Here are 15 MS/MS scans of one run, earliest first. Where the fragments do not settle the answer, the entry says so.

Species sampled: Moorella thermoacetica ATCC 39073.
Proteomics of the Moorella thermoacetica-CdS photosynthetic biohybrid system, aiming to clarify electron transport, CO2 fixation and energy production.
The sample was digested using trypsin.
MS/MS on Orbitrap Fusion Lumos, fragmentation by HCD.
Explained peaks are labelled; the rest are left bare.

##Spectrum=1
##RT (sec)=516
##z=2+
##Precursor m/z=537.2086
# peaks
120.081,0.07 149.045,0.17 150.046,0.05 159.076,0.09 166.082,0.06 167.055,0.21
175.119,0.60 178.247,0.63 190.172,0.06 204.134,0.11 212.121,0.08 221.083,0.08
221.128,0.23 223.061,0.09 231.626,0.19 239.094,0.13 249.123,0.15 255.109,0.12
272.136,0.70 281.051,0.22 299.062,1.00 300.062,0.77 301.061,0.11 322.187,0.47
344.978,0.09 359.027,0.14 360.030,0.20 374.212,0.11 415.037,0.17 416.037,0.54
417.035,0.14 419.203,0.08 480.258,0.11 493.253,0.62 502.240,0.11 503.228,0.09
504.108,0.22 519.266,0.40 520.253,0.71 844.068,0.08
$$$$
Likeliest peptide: not identified

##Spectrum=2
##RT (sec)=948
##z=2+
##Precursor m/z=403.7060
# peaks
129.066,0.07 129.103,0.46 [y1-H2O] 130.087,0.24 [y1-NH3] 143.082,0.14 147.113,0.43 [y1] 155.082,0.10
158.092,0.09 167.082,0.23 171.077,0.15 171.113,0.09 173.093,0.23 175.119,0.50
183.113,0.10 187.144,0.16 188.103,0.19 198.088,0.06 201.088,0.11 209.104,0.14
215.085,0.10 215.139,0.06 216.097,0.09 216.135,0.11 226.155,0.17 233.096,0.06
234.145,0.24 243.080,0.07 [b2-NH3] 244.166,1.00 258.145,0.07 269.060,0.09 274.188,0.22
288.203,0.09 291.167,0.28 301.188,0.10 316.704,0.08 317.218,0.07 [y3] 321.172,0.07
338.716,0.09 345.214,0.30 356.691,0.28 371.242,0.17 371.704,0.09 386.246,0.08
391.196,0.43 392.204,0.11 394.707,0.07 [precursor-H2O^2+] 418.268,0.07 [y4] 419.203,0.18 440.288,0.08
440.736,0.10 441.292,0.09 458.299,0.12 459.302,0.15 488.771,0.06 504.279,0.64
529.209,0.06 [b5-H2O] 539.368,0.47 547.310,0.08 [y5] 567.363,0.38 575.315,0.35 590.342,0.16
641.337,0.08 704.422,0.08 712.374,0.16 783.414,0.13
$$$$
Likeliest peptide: QMETGLK, probability 0.80 / something unlisted, probability 0.20
Likely interfering peptide: TLRPVHLSER [z=3] - 175.119 = y1, 215.139 = b2, 371.242 = b3, 391.196 = y3, 504.279 = y4, 567.363 = b5, 641.337 = y5, 704.422 = b6

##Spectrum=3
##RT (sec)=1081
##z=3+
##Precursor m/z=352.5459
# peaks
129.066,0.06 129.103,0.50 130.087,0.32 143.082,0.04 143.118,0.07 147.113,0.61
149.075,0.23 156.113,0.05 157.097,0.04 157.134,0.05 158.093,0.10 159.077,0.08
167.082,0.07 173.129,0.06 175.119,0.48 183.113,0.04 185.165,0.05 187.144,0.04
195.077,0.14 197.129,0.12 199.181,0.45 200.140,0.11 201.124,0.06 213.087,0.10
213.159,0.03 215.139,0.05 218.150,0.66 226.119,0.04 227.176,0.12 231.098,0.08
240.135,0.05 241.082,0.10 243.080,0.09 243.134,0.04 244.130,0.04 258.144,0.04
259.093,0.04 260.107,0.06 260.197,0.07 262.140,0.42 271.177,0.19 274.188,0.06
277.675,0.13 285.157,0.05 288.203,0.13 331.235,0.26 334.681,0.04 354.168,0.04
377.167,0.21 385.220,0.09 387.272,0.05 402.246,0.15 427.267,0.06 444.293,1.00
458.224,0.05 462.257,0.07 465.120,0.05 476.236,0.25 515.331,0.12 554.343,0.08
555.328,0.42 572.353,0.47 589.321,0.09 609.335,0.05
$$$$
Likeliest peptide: unknown

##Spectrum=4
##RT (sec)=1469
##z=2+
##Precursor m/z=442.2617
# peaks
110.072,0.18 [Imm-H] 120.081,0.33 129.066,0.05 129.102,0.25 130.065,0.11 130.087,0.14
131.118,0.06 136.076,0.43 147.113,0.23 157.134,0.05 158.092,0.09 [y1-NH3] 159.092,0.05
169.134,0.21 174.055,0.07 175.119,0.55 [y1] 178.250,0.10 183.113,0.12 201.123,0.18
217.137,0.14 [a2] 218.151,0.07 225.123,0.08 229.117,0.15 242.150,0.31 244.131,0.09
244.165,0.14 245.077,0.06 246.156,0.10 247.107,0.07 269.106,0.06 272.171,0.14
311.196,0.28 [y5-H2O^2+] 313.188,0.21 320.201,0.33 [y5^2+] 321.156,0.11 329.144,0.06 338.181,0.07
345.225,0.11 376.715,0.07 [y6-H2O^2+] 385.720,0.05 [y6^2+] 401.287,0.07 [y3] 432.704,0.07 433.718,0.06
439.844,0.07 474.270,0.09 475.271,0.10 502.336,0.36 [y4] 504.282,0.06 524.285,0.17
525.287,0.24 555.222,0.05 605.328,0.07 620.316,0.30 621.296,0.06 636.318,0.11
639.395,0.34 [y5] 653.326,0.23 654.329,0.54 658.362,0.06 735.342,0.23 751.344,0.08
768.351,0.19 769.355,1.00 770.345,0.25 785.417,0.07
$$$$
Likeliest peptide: LMHTLLR, probability 0.90
Calculated mass: 882.5109 Da
Precursor mass error: -2.4 ppm
Share of listed intensity explained: 23%
Bonds covered: 5 of 6

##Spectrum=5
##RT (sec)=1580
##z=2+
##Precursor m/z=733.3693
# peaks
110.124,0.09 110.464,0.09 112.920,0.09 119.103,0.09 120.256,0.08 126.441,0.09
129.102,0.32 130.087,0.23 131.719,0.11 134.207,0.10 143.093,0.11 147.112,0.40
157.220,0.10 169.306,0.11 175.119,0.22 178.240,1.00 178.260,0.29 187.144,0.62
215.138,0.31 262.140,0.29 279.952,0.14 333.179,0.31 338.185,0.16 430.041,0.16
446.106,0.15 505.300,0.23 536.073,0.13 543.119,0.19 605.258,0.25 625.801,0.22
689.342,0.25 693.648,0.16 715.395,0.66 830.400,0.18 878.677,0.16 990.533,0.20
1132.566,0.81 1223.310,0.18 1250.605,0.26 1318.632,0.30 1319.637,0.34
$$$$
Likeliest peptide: no confident match

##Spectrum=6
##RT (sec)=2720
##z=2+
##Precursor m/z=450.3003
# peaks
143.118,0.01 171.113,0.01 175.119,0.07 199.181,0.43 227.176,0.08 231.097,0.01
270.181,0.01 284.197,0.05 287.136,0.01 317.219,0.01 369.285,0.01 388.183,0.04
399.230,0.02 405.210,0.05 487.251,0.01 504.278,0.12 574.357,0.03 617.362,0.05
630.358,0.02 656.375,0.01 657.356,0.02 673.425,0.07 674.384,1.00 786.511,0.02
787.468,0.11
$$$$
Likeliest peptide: not identified
Several fragments fit a peptide of similar m/z: LIGLVTER [z=2] - 175.119 = y1, 227.176 = b2, 284.197 = b3, 405.210 = y3, 504.278 = y4, 617.362 = y5, 674.384 = y6, 787.468 = y7

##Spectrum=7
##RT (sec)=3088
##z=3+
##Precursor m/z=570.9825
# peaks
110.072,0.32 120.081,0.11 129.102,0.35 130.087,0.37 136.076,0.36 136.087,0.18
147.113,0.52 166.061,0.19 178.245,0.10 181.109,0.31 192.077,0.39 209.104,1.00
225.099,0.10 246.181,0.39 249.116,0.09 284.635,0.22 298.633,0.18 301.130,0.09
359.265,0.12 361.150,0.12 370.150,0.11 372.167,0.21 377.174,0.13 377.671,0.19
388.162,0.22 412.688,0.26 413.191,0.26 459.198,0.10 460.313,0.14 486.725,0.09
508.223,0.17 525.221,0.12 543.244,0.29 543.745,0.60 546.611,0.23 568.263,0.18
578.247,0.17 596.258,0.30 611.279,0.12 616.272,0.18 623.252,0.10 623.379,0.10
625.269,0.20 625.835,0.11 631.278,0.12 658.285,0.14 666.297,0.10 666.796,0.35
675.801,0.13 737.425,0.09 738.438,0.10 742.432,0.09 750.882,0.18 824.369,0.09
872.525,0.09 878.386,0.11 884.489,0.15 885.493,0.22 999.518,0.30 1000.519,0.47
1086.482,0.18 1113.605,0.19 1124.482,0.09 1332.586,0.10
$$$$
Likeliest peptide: not identified
Several fragments fit a peptide of similar m/z: AHYSHIDFNYTIVK [z=3] - 147.113 = y1, 209.104 = b2, 246.181 = y2, 359.265 = y3, 372.167 = b3, 459.198 = b4, 460.313 = y4, 596.258 = b5, 623.379 = y5, 824.369 = b7, 884.489 = y7, 999.518 = y8

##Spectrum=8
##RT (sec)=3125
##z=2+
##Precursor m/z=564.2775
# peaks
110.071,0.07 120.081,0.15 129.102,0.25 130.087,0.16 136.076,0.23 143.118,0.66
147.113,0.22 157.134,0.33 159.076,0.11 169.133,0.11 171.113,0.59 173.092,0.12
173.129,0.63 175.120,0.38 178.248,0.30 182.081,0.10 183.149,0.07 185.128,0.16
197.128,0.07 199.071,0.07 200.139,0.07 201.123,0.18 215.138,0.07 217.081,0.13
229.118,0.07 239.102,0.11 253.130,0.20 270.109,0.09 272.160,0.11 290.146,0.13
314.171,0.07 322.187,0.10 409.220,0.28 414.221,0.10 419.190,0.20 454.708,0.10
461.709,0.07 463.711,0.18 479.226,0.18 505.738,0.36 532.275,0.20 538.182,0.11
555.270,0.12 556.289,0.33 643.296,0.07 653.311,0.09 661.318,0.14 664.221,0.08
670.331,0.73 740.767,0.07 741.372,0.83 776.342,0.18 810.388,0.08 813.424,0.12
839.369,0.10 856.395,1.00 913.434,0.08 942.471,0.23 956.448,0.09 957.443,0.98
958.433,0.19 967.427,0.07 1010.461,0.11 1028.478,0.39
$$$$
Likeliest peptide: unknown

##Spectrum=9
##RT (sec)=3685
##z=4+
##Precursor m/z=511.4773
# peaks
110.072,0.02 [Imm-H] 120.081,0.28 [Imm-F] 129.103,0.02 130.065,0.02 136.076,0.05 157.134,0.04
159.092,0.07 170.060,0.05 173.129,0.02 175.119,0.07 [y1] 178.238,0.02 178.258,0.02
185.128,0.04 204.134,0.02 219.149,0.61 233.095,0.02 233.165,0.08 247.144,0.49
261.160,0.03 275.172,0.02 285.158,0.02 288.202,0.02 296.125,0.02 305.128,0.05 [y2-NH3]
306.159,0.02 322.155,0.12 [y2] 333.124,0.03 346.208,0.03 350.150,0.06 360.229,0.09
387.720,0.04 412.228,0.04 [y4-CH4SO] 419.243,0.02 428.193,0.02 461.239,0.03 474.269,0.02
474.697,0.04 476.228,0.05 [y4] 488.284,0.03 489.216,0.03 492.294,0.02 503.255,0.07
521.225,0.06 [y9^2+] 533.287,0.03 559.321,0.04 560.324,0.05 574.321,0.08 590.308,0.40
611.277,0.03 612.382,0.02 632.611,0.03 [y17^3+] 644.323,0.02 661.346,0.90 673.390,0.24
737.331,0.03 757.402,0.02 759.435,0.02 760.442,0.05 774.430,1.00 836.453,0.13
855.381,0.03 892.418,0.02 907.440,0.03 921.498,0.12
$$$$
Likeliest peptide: FPGLHGMFDPEDSHPGM(ox)R, probability 0.90
Calculated mass: 2041.8775 Da
Precursor mass error: +1.3 ppm
Share of listed intensity explained: 12%
Bonds covered: 5 of 17
Likely interfering peptide: VFIAGNLMR [z=2] - 247.144 = b2, 306.159 = y2, 360.229 = b3, 419.243 = y3, 488.284 = b5, 533.287 = y4, 590.308 = y5, 661.346 = y6, 774.430 = y7, 921.498 = y8

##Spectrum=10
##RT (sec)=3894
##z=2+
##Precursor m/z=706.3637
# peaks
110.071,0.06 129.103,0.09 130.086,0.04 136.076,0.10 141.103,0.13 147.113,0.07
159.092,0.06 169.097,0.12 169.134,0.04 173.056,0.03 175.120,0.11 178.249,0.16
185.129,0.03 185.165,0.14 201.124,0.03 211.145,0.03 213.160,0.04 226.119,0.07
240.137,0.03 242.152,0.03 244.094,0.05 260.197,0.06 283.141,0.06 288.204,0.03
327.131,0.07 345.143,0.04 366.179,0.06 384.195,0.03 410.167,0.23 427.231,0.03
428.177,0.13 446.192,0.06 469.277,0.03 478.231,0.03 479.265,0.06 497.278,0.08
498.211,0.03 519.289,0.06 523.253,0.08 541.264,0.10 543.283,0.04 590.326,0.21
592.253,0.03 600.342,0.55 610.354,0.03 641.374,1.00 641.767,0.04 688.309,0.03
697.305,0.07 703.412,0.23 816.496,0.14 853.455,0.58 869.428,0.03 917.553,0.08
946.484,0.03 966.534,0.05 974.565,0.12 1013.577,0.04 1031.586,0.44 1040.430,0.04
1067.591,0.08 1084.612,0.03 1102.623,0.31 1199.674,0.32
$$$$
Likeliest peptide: no reliable match
Several fragments fit a peptide of similar m/z: VLPAGGTLIASGISR [z=2] - 175.120 = y1, 213.160 = b2, 519.289 = y5, 590.326 = y6, 703.412 = y7, 816.496 = y8, 974.565 = y10, 1031.586 = y11, 1102.623 = y12, 1199.674 = y13

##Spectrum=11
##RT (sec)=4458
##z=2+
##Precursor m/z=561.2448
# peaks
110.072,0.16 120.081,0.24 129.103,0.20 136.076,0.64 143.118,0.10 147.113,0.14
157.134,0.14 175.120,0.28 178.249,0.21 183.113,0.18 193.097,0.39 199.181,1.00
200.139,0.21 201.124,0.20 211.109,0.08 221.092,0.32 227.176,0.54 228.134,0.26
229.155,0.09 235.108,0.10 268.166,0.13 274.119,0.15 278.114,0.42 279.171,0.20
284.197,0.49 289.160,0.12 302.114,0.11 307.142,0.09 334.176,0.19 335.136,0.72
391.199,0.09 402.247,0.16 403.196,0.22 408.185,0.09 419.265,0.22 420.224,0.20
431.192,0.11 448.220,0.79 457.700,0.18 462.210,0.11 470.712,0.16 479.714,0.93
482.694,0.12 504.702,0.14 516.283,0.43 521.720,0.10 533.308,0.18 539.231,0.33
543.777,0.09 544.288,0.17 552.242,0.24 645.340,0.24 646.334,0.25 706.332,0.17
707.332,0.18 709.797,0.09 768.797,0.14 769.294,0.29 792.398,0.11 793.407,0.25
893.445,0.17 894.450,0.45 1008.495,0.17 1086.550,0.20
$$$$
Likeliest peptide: no reliable match

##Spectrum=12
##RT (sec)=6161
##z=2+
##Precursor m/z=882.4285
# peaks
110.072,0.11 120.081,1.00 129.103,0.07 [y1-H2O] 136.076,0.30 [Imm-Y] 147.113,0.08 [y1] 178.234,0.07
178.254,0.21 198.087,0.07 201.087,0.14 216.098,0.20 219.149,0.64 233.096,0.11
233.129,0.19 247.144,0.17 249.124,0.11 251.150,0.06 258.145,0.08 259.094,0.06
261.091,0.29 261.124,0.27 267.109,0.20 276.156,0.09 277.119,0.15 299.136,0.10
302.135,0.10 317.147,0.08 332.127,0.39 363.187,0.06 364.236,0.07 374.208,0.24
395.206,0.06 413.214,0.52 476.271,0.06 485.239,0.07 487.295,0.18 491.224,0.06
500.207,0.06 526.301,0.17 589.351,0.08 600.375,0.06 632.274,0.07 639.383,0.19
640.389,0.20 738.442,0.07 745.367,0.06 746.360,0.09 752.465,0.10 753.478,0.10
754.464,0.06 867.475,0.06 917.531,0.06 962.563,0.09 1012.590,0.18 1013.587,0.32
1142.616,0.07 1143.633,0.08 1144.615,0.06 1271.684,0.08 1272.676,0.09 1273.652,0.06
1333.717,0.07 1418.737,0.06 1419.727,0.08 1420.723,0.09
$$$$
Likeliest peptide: GDYQGAIDQWQEILK, probability 0.45 / something unlisted, probability 0.55
Likely interfering peptide: MEAVLEEPYILITDK [z=2] - 261.091 = b2, 332.127 = b3, 363.187 = y3, 476.271 = y4, 589.351 = y5, 1333.717 = y11

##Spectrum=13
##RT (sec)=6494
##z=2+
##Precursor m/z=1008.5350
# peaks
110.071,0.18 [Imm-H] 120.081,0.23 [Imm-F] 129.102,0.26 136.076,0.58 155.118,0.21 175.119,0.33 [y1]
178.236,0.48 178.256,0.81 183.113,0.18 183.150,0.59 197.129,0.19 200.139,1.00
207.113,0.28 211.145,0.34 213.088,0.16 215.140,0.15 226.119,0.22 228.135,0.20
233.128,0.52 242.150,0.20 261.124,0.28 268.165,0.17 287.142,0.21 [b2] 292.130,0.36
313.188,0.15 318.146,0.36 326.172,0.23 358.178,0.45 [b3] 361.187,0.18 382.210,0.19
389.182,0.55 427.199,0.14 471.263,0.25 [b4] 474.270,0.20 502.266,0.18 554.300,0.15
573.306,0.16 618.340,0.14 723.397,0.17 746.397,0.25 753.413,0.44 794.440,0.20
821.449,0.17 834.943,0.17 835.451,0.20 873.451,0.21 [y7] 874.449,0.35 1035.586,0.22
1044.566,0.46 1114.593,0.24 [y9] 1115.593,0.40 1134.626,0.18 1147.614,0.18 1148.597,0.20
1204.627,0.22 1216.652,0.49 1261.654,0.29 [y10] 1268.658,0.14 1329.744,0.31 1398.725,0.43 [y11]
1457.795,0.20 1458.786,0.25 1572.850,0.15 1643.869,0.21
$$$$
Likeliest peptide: (ac)-MLALFHFLQPELEMVR, probability 0.70 / something unlisted, probability 0.30

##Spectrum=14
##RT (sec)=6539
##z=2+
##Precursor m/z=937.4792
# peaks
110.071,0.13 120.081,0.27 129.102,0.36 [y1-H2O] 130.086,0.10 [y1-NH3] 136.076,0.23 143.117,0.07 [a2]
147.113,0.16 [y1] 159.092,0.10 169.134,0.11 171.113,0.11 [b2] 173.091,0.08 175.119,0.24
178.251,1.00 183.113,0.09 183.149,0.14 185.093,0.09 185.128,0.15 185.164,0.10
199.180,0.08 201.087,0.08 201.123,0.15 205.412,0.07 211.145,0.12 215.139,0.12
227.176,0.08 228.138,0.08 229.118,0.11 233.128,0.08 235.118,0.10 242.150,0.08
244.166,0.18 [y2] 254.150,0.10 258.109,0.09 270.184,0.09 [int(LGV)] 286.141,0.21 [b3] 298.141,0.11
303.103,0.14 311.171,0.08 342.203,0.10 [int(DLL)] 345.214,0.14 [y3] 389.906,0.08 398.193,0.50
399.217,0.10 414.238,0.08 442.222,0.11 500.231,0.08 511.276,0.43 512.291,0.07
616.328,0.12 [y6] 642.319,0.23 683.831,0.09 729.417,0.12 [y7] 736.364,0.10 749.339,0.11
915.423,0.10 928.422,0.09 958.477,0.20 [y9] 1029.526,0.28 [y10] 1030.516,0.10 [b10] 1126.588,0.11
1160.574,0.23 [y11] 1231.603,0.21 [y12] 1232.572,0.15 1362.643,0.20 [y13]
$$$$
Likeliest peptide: AVDLLMAMANDLGVDTPK, probability 0.99
Calculated mass: 1872.9325 Da
Precursor mass error: +6.0 ppm
Share of listed intensity explained: 30%
Bonds covered: 13 of 17
Protein: Carbon monoxide dehydrogenase/acetyl-CoA synthase subunit beta (P27989)
Residues: 556-573

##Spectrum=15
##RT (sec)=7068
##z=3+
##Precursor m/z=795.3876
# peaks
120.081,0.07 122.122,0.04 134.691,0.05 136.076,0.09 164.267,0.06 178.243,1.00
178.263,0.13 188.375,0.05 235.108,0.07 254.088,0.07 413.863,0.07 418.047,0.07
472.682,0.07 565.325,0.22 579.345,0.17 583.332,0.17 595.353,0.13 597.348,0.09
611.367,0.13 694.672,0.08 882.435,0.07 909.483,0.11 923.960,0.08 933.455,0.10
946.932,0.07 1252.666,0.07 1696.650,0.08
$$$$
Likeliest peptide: unassigned